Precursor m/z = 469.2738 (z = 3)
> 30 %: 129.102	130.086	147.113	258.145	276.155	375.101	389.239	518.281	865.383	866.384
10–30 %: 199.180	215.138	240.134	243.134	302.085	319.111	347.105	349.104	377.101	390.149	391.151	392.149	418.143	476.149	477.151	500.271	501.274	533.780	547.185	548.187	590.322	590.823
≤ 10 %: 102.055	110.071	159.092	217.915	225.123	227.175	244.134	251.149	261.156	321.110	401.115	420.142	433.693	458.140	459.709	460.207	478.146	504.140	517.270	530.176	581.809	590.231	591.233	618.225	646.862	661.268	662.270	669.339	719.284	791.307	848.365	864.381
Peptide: LIIHFRDIHNK, confident, 99%
Modified residues: none
Molecular formula: C65H104N20O15
Calculated mass: 1404.7990 Da
Mass error: +0.4 ppm
Share of listed intensity explained: 27%
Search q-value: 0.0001
Neutral mass: 1404.800 Da
Labelled peaks: 147.113 (y1); 129.102 (y1-H2O); 130.086 (y1-NH3); 199.180 (a2); 590.823 (y9++ M+1); 590.322 (y9++); 533.780 (y8++); 227.175 (b2); 110.071 (imm H); 261.156 (y2); 646.862 (y10++); 581.809 (y9-NH3++)

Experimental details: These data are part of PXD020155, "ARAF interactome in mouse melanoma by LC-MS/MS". Species: Mus musculus. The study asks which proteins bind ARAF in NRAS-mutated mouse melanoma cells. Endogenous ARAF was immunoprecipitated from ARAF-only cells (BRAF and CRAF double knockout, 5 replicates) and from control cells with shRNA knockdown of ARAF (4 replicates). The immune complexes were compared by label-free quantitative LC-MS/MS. Sample conditions: strain: NRAS-mutated mouse melanoma cells; material: cultured melanoma cells; medium: HAM F-12 with 10% fetal bovine serum; extract: anti-ARAF immunoprecipitation, on-bead tryptic digest. Proteolysis: trypsin. Acquisition details: instrument Q Exactive HF-X, fragmentation HCD.